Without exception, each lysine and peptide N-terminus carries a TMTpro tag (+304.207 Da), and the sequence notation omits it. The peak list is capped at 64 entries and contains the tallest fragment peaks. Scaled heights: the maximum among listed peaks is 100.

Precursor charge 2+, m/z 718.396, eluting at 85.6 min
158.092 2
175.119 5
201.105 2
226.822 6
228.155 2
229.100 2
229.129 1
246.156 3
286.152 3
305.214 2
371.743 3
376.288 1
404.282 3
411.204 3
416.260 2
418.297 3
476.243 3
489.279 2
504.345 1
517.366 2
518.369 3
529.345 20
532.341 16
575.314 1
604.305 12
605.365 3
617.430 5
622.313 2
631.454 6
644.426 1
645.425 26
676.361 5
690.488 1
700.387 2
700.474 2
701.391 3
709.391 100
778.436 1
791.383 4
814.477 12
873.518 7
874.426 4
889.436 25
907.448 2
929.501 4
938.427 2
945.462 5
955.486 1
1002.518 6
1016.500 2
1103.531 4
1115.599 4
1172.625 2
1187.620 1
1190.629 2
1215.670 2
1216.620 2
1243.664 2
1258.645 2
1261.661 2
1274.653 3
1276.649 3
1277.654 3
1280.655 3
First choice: W[+15.9949]DLGDIIGAR
Estimated confidence: 0.90
Chemical formula: C58[13C]7H103N15[15N]2O19
Bond coverage: 7 of 9
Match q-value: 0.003
Neutral mass: 1434.777 Da
Order not shown by the fragments: G4-D5, I7-G8
Identified fragments:
precursor-18^2+: 709.391
b5-18: 889.436
y5: 529.345
y8: 814.477
b2-18: 604.305
b6-18: 1002.518
y1: 175.119
y9: 929.501
b7-18: 1115.599
y2: 246.156
y3-17: 286.152
y7: 701.391
tag ion: 305.214
b9-18: 1243.664
b8-18: 1172.625
b5: 907.448
b8: 1190.629
b9: 1261.661
y1-17: 158.092
b2: 622.313
y4: 416.260
y2-17: 229.129

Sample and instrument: Enzymatic digestion was performed using trypsin. Instrument of acquisition: Orbitrap Fusion Lumos.